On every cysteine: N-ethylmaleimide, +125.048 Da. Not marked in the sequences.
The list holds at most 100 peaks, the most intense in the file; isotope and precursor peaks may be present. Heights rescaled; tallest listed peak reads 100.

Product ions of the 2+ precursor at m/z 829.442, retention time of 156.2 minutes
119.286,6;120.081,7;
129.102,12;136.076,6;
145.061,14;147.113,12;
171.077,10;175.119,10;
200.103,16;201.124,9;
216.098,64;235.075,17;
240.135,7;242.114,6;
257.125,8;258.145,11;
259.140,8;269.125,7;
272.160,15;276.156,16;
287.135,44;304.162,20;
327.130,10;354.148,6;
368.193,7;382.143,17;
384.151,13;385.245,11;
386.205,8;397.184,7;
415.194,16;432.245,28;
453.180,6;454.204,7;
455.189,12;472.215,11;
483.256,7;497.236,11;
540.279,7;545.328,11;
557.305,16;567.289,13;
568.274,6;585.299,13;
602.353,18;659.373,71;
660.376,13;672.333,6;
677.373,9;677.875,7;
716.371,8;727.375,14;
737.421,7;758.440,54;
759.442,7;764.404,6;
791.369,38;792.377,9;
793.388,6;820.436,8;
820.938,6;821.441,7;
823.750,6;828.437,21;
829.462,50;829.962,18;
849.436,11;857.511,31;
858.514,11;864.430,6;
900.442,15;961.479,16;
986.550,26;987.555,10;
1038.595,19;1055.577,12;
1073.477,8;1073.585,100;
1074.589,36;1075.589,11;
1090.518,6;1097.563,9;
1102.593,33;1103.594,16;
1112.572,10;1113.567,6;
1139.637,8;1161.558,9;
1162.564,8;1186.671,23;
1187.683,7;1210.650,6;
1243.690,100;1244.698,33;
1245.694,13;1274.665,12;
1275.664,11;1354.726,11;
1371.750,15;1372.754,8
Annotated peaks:
y1-H2O	129.10
b2	145.06
y1	147.11
int. AQ	200.10
int. LS	201.12
b3	216.10
int. AQG	257.13
y2-H2O	258.15
a4	259.14
b4-H2O	269.13
y2	276.16
b4	287.14
int. QGLS	386.21
b5-H2O	397.18
b5	415.19
y4	432.25
b6-H2O	454.20
b6-NH3	455.19
b6	472.22
y5	545.33
a7	557.31
b7-H2O	567.29
b7-NH3	568.27
b7	585.30
y6	602.35
y7	659.37
y7 13C	660.38
b8	672.33
y14-H2O^2+	677.37
y14-H2O^2+ 13C	677.88
y8	758.44
y8 13C	759.44
precursor-H2O^2+	820.44
precursor-H2O^2+ 13C	820.94
precursor-H2O^2+ 13C2	821.44
y9	857.51
y9 13C	858.51
b10	900.44
y10	986.55
y10 13C	987.56
y11-H2O	1055.58
y11	1073.59
y11 13C	1074.59
y11 13C2	1075.59
y12	1186.67
y12 13C	1187.68
y13	1243.69
y13 13C	1244.70
y13 13C2	1245.69
y14-NH3	1354.73
y14	1371.75
y14 13C	1372.75
Best candidate: SGAAQGLSEVVGGLGVEK
How sure: high, 99%
Formula: C70H120N20O26
Calculated monoisotopic mass: 1656.8683 Da
Share of listed intensity explained: 64%
Backbone bonds with an ion: 15 of 17
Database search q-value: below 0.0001
Protein match: Lethal (3) 80Fj, isoform A (l(3)80Fj, Q7PLL6)
Position in protein: 1672-1689
Looks chimeric with: M[Oxidation]SFATPLVDGM[Oxidation]VLSR (2+, m/z 828.41): y1 175.12, b2 235.08, b3 382.14, b4 453.18, y7 793.39, y10 1102.59

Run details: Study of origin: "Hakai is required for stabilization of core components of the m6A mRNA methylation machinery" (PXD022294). In terms of species, the sample is from Drosophila melanogaster. The protein sample was treated with trypsin for digestion. Fragment spectra were generated by HCD and measured on Q Exactive Plus.